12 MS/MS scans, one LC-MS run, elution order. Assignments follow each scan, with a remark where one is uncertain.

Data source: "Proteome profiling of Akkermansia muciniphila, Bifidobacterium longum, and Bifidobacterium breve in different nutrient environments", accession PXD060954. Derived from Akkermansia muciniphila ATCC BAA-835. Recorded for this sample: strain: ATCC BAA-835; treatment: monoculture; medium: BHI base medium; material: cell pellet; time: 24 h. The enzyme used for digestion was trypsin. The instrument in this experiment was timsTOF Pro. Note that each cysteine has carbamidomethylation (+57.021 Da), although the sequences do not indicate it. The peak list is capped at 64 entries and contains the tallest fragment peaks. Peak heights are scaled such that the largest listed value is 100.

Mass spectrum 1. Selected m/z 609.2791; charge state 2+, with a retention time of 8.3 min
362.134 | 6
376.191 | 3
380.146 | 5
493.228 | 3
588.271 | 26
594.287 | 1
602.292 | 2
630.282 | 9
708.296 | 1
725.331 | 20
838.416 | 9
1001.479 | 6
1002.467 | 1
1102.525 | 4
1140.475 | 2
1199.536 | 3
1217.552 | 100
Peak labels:
* 376.191 = y3
* 588.271 = y5
* 725.331 = y6
* 838.416 = y7
* 1001.479 = y8
* 1102.525 = y9
* 380.146 = b3
* 493.228 = b4
* 630.282 = b5
* 708.296 = y6-NH3
* 362.134 = b3-H2O
* 602.292 = a5
* 1217.552 = precursor
First choice: DTYIHPDNSR - almost certain, 99%
Formula: C51H76N16O19; Monoisotopic mass: 1216.5473 Da; Precursor mass error: -3.0 ppm; Share of listed intensity explained: 97%; Organism: Akkermansia muciniphila; Observed mass: 1216.544 Da

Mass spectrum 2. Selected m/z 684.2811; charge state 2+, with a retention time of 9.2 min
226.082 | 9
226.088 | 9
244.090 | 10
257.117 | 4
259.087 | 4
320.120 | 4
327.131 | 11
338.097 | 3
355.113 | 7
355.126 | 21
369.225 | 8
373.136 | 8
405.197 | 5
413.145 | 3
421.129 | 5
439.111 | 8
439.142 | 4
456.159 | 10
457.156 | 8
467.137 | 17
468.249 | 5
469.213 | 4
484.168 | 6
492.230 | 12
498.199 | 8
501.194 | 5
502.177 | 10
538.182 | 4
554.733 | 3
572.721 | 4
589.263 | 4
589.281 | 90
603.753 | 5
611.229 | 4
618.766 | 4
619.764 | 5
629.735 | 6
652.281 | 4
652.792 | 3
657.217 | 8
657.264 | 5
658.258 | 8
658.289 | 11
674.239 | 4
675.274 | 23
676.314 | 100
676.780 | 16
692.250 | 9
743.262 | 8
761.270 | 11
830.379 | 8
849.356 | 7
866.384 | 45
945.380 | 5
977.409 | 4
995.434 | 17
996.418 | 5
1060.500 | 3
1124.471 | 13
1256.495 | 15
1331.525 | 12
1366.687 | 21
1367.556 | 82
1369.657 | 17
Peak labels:
* 369.225 = y3
* 830.379 = y7
* 618.766 = y10++
* 439.111 = b3
* 538.182 = b4
* 652.281 = precursor-CH4SO++
* 675.274 = precursor-H2O++
* 1367.556 = precursor
First choice: MCM[+15.9949]VEQGM[+15.9949]PPR - more likely than not, 65% / M[+15.9949]CMVEQGM[+15.9949]PPR - less likely, 25%
Organism: Akkermansia muciniphila; Observed mass: 1366.548 Da

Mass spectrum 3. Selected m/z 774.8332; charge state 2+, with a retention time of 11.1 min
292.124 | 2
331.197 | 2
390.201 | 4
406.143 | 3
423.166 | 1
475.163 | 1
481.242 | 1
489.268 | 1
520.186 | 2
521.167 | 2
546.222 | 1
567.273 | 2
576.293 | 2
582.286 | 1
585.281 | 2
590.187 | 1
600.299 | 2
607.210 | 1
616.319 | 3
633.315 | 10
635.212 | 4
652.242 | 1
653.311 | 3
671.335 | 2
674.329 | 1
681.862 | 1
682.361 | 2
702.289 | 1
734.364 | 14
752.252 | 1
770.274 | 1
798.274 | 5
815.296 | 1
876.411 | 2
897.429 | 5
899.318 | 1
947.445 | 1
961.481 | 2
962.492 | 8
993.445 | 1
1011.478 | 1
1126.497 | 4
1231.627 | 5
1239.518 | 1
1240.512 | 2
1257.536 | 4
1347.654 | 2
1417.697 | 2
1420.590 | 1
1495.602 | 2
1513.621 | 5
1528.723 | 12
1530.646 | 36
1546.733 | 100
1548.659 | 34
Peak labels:
* 390.201 = y3
* 489.268 = y4
* 576.293 = y5
* 633.315 = y6
* 734.364 = y7
* 897.429 = y8
* 1011.478 = y9
* 1126.497 = y10
* 1257.536 = y11
* 1420.590 = y12
* 292.124 = b2
* 423.166 = b3
* 652.242 = b5
* 815.296 = b6
* 993.445 = y9-H2O
* 1239.518 = y11-H2O
* 1240.512 = y11-NH3
* 702.289 = y12-NH3++
* 406.143 = b3-NH3
* 520.186 = b4-H2O
* 521.167 = b4-NH3
* 635.212 = b5-NH3
* 798.274 = b6-NH3
* 899.318 = b7-NH3
* 1548.659 = precursor
First choice: QYMDNYTGSVNEK - almost certain, 99%
Formula: C65H97N17O25S; Monoisotopic mass: 1547.6562 Da; Precursor mass error: -2.8 ppm; Share of listed intensity explained: 34%; Organism: Akkermansia muciniphila; Observed mass: 1547.652 Da
Probable second peptide in the scan: ELNKDAPEGFDPSK [z=2] - y3 331.197, b5 600.299, b6 671.335, y8 876.411, y9 947.445, y13 1417.697

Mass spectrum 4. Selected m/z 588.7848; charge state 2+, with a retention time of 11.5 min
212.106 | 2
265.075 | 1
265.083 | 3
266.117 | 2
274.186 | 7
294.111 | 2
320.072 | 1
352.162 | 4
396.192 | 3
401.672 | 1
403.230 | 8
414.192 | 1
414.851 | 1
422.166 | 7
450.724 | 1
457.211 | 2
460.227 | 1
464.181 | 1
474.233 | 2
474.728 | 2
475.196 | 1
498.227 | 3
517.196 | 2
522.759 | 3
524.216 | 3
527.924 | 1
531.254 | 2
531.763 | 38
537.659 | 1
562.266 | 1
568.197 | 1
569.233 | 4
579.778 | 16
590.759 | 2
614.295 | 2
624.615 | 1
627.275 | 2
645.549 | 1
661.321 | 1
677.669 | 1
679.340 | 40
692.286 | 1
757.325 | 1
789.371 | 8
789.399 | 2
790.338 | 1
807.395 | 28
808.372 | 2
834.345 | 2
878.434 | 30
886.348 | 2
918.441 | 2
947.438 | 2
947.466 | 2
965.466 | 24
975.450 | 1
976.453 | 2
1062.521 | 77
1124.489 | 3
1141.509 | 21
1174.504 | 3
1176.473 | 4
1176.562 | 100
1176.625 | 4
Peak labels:
* 274.186 = y2
* 403.230 = y3
* 679.340 = y5
* 807.395 = y6
* 878.434 = y7
* 965.466 = y8
* 1062.521 = y9
* 531.763 = y9++
* 212.106 = b2
* 498.227 = b5
* 661.321 = y5-H2O
* 947.466 = y8-H2O
* 474.233 = y8-H2O++
* 474.728 = y8-NH3++
* 522.759 = y9-H2O++
* 352.162 = b4-H2O
* 886.348 = b8-NH3
* 579.778 = precursor-H2O++
* 1176.562 = precursor
* 531.254 = internal-PSAQF
First choice: NPSAQFEEVR - almost certain, 99%
Formula: C50H77N15O18; Monoisotopic mass: 1175.5571 Da; Precursor mass error: -1.7 ppm; Share of listed intensity explained: 77%; Organism: Akkermansia muciniphila; Observed mass: 1175.555 Da

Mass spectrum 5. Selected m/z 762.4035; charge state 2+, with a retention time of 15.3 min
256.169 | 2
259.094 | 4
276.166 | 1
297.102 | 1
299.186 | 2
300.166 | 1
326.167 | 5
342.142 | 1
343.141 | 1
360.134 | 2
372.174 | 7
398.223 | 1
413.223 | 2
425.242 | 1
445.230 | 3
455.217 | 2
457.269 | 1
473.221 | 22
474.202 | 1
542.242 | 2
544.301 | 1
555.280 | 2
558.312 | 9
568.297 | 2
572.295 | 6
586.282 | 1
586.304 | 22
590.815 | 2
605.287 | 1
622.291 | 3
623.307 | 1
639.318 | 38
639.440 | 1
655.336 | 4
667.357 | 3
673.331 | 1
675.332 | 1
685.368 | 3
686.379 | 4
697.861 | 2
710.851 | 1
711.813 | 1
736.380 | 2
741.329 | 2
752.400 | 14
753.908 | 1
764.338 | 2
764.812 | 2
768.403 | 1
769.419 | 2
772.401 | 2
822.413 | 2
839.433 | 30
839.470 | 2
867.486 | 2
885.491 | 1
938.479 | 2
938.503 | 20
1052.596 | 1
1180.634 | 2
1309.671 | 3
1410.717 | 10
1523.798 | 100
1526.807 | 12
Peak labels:
* 276.166 = y2
* 413.223 = y3
* 639.318 = y5
* 752.400 = y6
* 839.433 = y7
* 938.503 = y8
* 1180.634 = y10
* 590.815 = y10++
* 1309.671 = y11
* 655.336 = y11++
* 1410.717 = y12
* 473.221 = b4
* 586.304 = b5
* 685.368 = b6
* 772.401 = b7
* 885.491 = b8
* 622.291 = y5-NH3
* 822.413 = y7-NH3
* 326.167 = b3-H2O
* 455.217 = b4-H2O
* 568.297 = b5-H2O
* 667.357 = b6-H2O
* 867.486 = b8-H2O
* 445.230 = a4
* 558.312 = a5
* 1523.798 = precursor
* 259.094 = internal-EE
* 372.174 = internal-EEL
First choice: ITEELVSLPEHTR - almost certain, 99%
Formula: C66H110N18O23; Monoisotopic mass: 1522.7991 Da; Precursor mass error: -4.4 ppm; Share of listed intensity explained: 82%; Organism: Akkermansia muciniphila; Observed mass: 1522.792 Da

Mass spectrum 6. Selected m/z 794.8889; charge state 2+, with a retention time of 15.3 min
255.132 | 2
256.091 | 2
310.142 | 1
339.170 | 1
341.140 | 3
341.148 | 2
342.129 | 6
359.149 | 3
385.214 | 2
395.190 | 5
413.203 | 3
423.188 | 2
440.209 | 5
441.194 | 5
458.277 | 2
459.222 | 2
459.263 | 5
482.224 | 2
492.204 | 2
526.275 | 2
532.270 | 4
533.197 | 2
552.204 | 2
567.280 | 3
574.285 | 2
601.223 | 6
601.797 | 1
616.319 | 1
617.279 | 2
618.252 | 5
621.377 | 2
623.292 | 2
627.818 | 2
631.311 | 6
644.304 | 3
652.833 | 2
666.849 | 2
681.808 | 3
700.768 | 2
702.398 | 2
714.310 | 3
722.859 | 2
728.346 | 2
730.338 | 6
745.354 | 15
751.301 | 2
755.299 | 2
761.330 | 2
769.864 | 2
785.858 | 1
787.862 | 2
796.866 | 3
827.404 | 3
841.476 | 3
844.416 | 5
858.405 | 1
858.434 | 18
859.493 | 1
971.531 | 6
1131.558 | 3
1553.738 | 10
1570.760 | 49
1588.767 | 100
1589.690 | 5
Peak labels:
* 459.263 = y5
* 574.285 = y6
* 631.311 = y7
* 745.354 = y8
* 858.434 = y9
* 971.531 = y10
* 1131.558 = y11
* 359.149 = b3
* 618.252 = b5
* 844.416 = b7
* 385.214 = y4-NH3
* 341.148 = b3-H2O
* 342.129 = b3-NH3
* 440.209 = b4-H2O
* 441.194 = b4-NH3
* 601.223 = b5-NH3
* 714.310 = b6-NH3
* 1588.767 = precursor
First choice: QETVCILNGDGAGVR - almost certain, 99%
Formula: C64H109N21O24S; Monoisotopic mass: 1587.7675 Da; Precursor mass error: -2.7 ppm; Share of listed intensity explained: 55%; Organism: Akkermansia muciniphila; Observed mass: 1587.763 Da

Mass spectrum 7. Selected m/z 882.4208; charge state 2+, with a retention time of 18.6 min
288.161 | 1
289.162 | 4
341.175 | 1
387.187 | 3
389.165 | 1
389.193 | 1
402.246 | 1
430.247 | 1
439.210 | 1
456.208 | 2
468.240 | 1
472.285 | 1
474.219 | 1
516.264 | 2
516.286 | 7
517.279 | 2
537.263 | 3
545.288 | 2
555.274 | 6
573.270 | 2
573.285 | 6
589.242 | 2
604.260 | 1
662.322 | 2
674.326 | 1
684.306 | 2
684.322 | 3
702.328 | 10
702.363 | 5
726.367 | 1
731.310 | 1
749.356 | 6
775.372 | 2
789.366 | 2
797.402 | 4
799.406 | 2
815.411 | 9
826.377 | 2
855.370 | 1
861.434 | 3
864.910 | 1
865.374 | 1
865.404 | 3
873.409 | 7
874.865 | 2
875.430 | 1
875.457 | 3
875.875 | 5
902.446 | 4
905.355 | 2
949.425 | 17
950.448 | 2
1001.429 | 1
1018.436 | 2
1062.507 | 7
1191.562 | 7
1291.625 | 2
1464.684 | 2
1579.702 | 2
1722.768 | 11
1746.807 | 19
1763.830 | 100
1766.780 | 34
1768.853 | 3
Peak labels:
* 289.162 = y2
* 402.246 = y3
* 516.286 = y4
* 702.363 = y5
* 949.425 = y7
* 1062.507 = y8
* 1191.562 = y9
* 1464.684 = y12
* 1579.702 = y13
* 387.187 = b4
* 474.219 = b5
* 573.285 = b6
* 702.328 = b7
* 815.411 = b8
* 902.446 = b9
* 456.208 = b5-H2O
* 555.274 = b6-H2O
* 684.322 = b7-H2O
* 797.402 = b8-H2O
* 545.288 = a6
* 873.409 = precursor-H2O++
* 1763.830 = precursor
* 389.165 = internal-DSSV
First choice: LADSSVELSCWNLNR - almost certain, 99%
Formula: C74H118N22O26S; Monoisotopic mass: 1762.8308 Da; Precursor mass error: -2.1 ppm; Share of listed intensity explained: 60%; Organism: Akkermansia muciniphila; Observed mass: 1762.827 Da

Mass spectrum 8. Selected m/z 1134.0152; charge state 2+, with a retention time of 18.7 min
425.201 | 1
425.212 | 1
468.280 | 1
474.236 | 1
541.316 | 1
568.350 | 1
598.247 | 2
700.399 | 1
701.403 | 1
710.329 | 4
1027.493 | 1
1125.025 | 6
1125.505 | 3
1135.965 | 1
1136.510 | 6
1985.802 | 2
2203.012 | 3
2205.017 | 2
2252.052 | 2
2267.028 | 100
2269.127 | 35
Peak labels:
* 425.201 = y3
* 710.329 = y6
* 1125.025 = precursor-H2O++
* 1125.505 = precursor-NH3++
* 2267.028 = precursor
First choice: VNTLLHM[+15.9949]AYGYYDLGDYDK - about even, 60%
Observed mass: 2266.016 Da

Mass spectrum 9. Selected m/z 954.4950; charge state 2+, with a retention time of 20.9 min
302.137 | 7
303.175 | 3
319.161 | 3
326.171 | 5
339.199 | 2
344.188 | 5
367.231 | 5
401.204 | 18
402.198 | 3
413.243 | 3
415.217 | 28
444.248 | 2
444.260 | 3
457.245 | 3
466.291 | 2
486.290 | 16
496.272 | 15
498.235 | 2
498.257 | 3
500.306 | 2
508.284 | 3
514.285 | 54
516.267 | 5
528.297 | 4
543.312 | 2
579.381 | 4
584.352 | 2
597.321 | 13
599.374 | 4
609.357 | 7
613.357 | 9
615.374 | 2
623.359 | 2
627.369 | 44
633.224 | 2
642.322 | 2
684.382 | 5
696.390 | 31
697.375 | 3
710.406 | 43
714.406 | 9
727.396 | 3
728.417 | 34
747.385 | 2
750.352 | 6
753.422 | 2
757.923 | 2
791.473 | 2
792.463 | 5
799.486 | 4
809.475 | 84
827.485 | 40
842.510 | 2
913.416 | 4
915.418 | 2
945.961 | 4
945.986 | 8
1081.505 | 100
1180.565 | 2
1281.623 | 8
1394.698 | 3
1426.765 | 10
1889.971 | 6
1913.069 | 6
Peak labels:
* 1081.505 = y9
* 613.357 = b6
* 714.406 = b7
* 827.485 = b8
* 457.245 = y4-H2O
* 696.390 = b7-H2O
* 809.475 = b8-H2O
* 945.986 = precursor-NH3++
First choice: TTPVTITLKEM[+15.9949]SDDGKR - about even, 60%
Observed mass: 1906.975 Da

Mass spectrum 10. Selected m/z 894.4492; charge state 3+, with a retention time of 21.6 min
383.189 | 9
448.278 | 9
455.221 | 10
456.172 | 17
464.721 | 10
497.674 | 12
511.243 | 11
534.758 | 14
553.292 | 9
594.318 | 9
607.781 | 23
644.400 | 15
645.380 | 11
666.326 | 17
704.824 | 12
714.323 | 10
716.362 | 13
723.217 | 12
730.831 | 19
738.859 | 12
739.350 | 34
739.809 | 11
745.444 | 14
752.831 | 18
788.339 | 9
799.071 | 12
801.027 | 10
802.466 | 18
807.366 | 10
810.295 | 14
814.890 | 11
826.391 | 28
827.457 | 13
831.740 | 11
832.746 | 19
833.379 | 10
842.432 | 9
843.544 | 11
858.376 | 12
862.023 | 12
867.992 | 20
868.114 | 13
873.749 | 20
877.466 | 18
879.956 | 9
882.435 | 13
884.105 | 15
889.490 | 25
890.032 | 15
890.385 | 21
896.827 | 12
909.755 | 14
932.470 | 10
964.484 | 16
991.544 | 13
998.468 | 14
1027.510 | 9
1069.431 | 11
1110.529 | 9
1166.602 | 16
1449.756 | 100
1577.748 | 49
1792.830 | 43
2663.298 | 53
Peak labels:
* 448.278 = y4
* 644.400 = y6
* 745.444 = y7
* 802.466 = y8
* 889.490 = y9
* 1449.756 = y14
* 842.432 = y16++
* 383.189 = b4
* 511.243 = b5
* 826.391 = b8
* 998.468 = b10
* 1577.748 = b15
* 1792.830 = b17
* 594.318 = y12-H2O++
* 456.172 = internal-PDQD
First choice: VAPDQDSITASFPFTNTSGTPVTISK - highly likely, 90%
Formula: C118H185N29O42; Monoisotopic mass: 2680.3232 Da; Precursor mass error: +1.0 ppm; Share of listed intensity explained: 34%; Organism: Akkermansia muciniphila; Observed mass: 2680.326 Da

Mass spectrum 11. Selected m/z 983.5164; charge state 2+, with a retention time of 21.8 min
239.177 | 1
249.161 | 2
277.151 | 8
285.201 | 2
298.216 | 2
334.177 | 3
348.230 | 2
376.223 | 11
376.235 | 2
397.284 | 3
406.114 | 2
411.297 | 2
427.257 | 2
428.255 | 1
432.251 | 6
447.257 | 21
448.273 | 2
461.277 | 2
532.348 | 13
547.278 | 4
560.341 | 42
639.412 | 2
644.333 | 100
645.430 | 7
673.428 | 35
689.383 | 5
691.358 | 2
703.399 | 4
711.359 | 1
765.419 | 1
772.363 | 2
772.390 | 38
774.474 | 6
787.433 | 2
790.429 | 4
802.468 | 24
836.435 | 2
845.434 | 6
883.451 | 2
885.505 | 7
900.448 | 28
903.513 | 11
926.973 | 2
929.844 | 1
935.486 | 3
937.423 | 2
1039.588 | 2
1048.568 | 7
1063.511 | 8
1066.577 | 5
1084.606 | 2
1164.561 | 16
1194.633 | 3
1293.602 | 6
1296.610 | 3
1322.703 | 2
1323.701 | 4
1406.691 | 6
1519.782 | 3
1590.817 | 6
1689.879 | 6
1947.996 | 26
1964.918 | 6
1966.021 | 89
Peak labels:
* 432.251 = y4
* 547.278 = y5
* 644.333 = y6
* 772.390 = y7
* 900.448 = y8
* 1063.511 = y9
* 1164.561 = y10
* 1293.602 = y11
* 1406.691 = y12
* 1519.782 = y13
* 1590.817 = y14
* 1689.879 = y15
* 845.434 = y15++
* 926.973 = y16++
* 277.151 = b2
* 376.223 = b3
* 447.257 = b4
* 560.341 = b5
* 673.428 = b6
* 802.468 = b7
* 903.513 = b8
* 1066.577 = b9
* 1194.633 = b10
* 1322.703 = b11
* 836.435 = y15-H2O++
* 885.505 = b8-H2O
* 1048.568 = b9-H2O
* 249.161 = a2
* 348.230 = a3
* 532.348 = a5
* 645.430 = a6
* 774.474 = a7
* 1966.021 = precursor
* 334.177 = internal-YVA
First choice: LYVALLETYQQPDGSIR - almost certain, 99%
Formula: C89H140N22O28; Monoisotopic mass: 1965.0207 Da; Precursor mass error: -1.3 ppm; Share of listed intensity explained: 85%; Organism: Akkermansia muciniphila; Observed mass: 1965.018 Da

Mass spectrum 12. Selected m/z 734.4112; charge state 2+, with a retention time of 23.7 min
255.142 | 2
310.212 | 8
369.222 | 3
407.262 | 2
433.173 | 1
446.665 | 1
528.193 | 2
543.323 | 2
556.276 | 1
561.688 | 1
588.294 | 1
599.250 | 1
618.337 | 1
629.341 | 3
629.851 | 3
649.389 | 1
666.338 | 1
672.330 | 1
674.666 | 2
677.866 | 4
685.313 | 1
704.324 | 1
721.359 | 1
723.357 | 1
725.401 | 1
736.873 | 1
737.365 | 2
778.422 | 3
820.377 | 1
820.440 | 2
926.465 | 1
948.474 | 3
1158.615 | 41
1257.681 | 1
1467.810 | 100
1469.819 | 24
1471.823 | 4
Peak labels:
* 543.323 = y5
* 948.474 = y8
* 1158.615 = y10
* 1257.681 = y11
* 629.341 = y11++
* 677.866 = y12++
* 310.212 = b3
* 407.262 = b4
* 649.389 = b6
* 778.422 = b7
* 255.142 = y2-NH3
* 725.401 = precursor-H2O++
* 1467.810 = precursor
First choice: IPVPLEEFSALPR - almost certain, 99%
Formula: C69H110N16O19; Monoisotopic mass: 1466.8133 Da; Precursor mass error: -3.7 ppm; Share of listed intensity explained: 74%; Organism: Akkermansia muciniphila; Observed mass: 1466.808 Da